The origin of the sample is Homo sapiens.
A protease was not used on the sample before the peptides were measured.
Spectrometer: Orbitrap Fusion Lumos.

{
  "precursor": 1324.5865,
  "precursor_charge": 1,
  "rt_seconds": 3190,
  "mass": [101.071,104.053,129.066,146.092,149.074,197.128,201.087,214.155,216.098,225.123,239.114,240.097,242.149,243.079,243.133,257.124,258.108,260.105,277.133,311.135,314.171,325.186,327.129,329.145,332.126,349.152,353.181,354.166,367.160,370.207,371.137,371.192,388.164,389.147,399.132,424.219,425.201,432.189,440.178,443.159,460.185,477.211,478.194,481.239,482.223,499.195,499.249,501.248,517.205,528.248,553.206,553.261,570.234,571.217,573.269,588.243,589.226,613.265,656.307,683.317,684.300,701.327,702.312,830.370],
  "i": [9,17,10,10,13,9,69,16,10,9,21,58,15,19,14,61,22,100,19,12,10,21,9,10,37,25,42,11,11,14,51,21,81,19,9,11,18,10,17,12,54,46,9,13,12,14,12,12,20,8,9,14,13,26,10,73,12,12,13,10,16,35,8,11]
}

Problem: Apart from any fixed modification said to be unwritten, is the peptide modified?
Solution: Modifications to report: none.

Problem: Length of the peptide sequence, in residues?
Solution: Residue count: 11.

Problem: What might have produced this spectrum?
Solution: AEMQQIEQSNF [0.99]

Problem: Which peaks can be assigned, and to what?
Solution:
* 101.071 = Q immonium
* 104.053 = M immonium
* 201.087 = b2
* 332.126 = b3
* 349.152 = y3-H2O
* 353.181 = int. QIE-H2O
* 367.160 = y3
* 370.207 = int. QQI
* 371.137 = int. EMQ-H2O
* 371.192 = int. QIE
* 388.164 = int. MQQ
* 389.147 = int. EMQ
* 432.189 = a4
* 460.185 = b4
* 477.211 = y4-H2O
* 499.249 = int. QQIE
* 501.248 = int. MQQI
* 517.205 = int. EMQQ
* 570.234 = b5-H2O
* 571.217 = b5-NH3
* 588.243 = b5
* 683.317 = b6-H2O
* 684.300 = b6-NH3
* 701.327 = b6
* 830.370 = b7